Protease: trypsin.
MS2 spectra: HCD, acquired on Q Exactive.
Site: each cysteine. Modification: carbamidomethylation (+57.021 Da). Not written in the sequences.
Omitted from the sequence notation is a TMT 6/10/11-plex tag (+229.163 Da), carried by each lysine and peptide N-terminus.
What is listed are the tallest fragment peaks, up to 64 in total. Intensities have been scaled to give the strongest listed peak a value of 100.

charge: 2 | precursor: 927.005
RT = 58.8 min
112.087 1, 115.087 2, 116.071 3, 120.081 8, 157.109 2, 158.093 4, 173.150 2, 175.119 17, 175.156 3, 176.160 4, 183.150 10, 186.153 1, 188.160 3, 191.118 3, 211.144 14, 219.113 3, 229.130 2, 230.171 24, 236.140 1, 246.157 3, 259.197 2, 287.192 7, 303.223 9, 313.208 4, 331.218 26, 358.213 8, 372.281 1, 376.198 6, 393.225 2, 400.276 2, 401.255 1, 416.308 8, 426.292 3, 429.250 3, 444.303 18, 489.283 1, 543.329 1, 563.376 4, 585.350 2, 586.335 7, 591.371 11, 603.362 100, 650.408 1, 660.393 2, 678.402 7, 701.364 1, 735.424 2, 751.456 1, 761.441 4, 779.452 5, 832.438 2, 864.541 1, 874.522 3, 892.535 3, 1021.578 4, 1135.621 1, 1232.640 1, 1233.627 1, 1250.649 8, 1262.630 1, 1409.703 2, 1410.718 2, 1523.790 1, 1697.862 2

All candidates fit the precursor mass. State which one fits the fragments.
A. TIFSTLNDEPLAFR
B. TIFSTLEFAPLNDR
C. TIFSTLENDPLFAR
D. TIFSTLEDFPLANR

C; TIFSTLENDPLFAR.

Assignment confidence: 99%
Annotated peaks: 112.09 (imm. R-NH3), 120.08 (imm. F), 157.11 (y_1-H2O), 158.09 (y_1-NH3), 175.12 (y_1), 183.15 (int(PL-CO)), 191.12 (int(FA-CO)), 211.14 (int(PL)), 219.11 (int(FA)), 229.13 (y_2-NH3), 230.17 (intact tag), 246.16 (y_2), 303.22 (a_1), 331.22 (b_1), 358.21 (int(PLF)), 376.20 (y_3-NH3), 393.23 (y_3), 416.31 (a_2), 426.29 (b_2-H2O), 429.25 (int(PLFA)), 444.30 (b_2), 489.28 (y_4-NH3), 563.38 (a_3), 586.34 (y_5-NH3), 591.37 (b_3), 603.36 (y_5), 650.41 (a_4), 660.39 (b_4-H2O), 678.40 (b_4), 701.36 (y_6-NH3), 751.46 (a_5), 761.44 (b_5-H2O), 779.45 (b_5), 832.44 (y_7), 864.54 (a_6), 874.52 (b_6-H2O), 892.54 (b_6), 1021.58 (b_7), 1135.62 (b_8), 1232.64 (b_9-H2O), 1233.63 (b_9-NH3), 1250.65 (b_9), 1262.63 (y_11), 1409.70 (y_12), 1410.72 (y_12 M+1)